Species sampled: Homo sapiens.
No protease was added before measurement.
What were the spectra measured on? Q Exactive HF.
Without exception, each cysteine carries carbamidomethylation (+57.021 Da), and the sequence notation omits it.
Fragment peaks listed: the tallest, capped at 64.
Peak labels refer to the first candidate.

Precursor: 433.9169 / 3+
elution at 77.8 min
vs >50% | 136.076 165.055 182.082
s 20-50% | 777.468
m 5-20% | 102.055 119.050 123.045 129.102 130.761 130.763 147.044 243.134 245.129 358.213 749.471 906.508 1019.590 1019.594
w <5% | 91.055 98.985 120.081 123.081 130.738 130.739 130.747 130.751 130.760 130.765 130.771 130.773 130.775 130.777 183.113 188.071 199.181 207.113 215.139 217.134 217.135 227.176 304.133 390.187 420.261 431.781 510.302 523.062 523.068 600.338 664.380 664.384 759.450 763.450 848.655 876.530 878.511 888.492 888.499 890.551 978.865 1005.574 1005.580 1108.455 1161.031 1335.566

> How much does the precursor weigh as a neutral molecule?
1298.729 Da, calculated as (m/z − 1.00728) × 3.

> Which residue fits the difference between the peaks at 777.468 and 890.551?
Here the gap is 113.083, a match for leucine or isoleucine (L/I) with its residue mass of 113.084.

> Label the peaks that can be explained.
136.076,imm. Y
182.082,y1
777.468,b6
749.471,a6
1019.590,b8
245.129,internal PF
358.213,internal PFI
243.134,internal LE
102.055,imm. E
129.102,b2 2+
199.181,internal IL-CO
217.134,internal PF-CO
227.176,internal IL
120.081,imm. F
420.261,b3
215.139,internal LE-CO
664.380,b5
890.551,b7
510.302,b8 2+
600.338,internal PFILE
759.450,b6-H2O

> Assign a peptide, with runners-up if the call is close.
KKYPFILEVY [firm]

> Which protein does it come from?
Protein CEBPZOS (CEBPZOS, A8MTT3), residues 46 to 55.

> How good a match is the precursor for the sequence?
Calc. m/z 433.9164, error +1.1 ppm.